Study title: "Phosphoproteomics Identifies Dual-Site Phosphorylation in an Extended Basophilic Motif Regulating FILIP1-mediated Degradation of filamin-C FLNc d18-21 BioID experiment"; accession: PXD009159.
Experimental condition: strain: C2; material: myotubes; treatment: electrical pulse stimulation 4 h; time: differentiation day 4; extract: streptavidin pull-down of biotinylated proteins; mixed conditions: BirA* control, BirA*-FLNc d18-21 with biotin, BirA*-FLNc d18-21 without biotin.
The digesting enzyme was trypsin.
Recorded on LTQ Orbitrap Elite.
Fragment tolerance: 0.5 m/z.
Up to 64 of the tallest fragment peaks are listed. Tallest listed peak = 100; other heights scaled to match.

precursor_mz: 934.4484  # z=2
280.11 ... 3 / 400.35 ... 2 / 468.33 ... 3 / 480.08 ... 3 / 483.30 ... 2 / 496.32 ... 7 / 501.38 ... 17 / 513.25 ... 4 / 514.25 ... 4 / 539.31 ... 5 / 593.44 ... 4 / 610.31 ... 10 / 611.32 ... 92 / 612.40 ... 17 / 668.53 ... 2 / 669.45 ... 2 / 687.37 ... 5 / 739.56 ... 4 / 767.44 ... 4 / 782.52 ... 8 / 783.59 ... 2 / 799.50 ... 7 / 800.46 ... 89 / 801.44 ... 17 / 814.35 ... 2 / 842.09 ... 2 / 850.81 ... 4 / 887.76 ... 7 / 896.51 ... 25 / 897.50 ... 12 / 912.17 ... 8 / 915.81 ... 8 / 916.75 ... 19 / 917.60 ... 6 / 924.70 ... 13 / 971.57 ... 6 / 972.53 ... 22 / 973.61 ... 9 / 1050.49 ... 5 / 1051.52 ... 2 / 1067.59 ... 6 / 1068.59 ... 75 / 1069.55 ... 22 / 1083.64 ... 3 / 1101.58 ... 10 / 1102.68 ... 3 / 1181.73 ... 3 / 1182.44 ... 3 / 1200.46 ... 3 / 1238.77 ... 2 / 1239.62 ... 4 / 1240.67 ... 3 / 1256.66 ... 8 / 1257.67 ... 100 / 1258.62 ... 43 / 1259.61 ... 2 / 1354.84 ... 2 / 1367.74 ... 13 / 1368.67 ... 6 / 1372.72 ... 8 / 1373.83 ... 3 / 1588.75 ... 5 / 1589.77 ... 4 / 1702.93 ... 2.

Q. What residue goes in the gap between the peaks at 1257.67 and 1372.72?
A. The step is 115.05; aspartate (D) has residue mass 115.03 and matches it.

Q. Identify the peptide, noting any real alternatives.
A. LR[+10.0083]SEDGVEGDLGETQSR[+10.0083]
Posterior probability: 99%

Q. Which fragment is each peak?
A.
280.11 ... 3 ? / 400.35 ... 2 y3 / 468.33 ... 3 a4 / 480.08 ... 3 ? / 483.30 ... 2 y4-H2O / 496.32 ... 7 b4 / 501.38 ... 17 y4 / 513.25 ... 4 ? / 514.25 ... 4 ? / 539.31 ... 5 ? / 593.44 ... 4 b5-H2O / 610.31 ... 10 ? / 611.32 ... 92 b5 / 612.40 ... 17 ? / 668.53 ... 2 b6 / 669.45 ... 2 ? / 687.37 ... 5 y6 / 739.56 ... 4 a7 / 767.44 ... 4 b7 / 782.52 ... 8 y7-H2O / 783.59 ... 2 ? / 799.50 ... 7 ? / 800.46 ... 89 y7 / 801.44 ... 17 y7 13C / 814.35 ... 2 ? / 842.09 ... 2 ? / 850.81 ... 4 ? / 887.76 ... 7 ? / 896.51 ... 25 b8 / 897.50 ... 12 ? / 912.17 ... 8 ? / 915.81 ... 8 ? / 916.75 ... 19 ? / 917.60 ... 6 ? / 924.70 ... 13 ? / 971.57 ... 6 ? / 972.53 ... 22 y9 / 973.61 ... 9 y9 13C / 1050.49 ... 5 b10-H2O / 1051.52 ... 2 ? / 1067.59 ... 6 ? / 1068.59 ... 75 b10 / 1069.55 ... 22 b10 13C / 1083.64 ... 3 y10-H2O / 1101.58 ... 10 y10 / 1102.68 ... 3 y10 13C / 1181.73 ... 3 b11 / 1182.44 ... 3 ? / 1200.46 ... 3 ? / 1238.77 ... 2 b12 / 1239.62 ... 4 y12-H2O / 1240.67 ... 3 ? / 1256.66 ... 8 ? / 1257.67 ... 100 y12 / 1258.62 ... 43 y12 13C / 1259.61 ... 2 ? / 1354.84 ... 2 ? / 1367.74 ... 13 b13 / 1368.67 ... 6 b13 13C / 1372.72 ... 8 y13 / 1373.83 ... 3 y13 13C / 1588.75 ... 5 y15 / 1589.77 ... 4 y15 13C / 1702.93 ... 2 ?.

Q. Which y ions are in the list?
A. y3, y4, y6, y7, y9, y10, y12, y13 and y15.